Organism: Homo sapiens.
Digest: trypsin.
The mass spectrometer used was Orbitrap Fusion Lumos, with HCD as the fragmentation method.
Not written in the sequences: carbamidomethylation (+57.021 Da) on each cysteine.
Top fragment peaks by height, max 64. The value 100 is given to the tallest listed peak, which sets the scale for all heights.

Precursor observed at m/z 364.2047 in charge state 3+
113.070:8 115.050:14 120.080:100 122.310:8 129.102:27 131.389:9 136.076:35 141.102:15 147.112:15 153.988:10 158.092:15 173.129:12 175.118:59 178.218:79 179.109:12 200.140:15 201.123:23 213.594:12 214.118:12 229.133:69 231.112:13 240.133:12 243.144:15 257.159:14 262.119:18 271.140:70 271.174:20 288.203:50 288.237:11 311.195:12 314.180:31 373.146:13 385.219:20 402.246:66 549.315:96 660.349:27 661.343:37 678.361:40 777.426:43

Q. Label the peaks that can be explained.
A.
* 175.118 = y1
* 288.203 = y2
* 402.246 = y3
* 549.315 = y4
* 678.361 = y5
* 777.426 = y6
* 314.180 = b2
* 158.092 = y1-NH3
* 271.174 = y2-NH3
* 385.219 = y3-NH3
* 660.349 = y5-H2O
* 262.119 = int FN
* 120.080 = immonium F

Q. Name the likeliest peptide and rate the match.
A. AK(gg)VEFNIR
Probability correct: 0.99

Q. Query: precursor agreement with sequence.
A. Against the calculated m/z of 364.2050, the error is -0.8 ppm.